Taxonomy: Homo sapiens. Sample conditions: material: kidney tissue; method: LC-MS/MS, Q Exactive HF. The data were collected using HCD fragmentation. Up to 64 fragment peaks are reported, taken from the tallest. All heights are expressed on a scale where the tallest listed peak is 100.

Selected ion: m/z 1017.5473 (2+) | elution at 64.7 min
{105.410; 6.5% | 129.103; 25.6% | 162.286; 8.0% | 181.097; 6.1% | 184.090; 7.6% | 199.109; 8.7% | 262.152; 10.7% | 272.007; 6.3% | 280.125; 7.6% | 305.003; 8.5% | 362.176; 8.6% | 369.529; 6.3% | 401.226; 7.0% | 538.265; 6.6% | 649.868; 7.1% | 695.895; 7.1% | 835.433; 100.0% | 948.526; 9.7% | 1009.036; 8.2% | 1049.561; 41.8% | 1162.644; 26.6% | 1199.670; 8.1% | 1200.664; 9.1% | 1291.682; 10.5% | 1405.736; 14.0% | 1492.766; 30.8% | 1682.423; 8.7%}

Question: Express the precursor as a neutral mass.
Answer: Result 2033.080 Da; calc: (m/z − 1.00728) × 2.

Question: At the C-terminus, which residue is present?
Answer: R (arginine).

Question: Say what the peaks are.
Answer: 262.152 -> y2+ | 538.265 -> y4+ | 835.433 -> y7+ | 948.526 -> y8+ | 1009.036 -> precursor-NH3++ | 1049.561 -> y9+ | 1162.644 -> y10+ | 1199.670 -> b11+ | 1200.664 -> b11+ isotope | 1291.682 -> y11+ | 1405.736 -> y12+ | 1492.766 -> y13+

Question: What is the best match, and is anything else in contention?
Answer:
1. KLATQSNEITIPVTFESR - firm, 99%

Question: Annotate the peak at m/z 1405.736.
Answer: Peak at m/z 1405.736, assigned y12+: the last 12 residues (NEITIPVTFESR), charge 1+.

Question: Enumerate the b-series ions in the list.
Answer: b11.

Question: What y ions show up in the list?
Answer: y2, y4, y7, y8, y9, y10, y11, y12 and y13.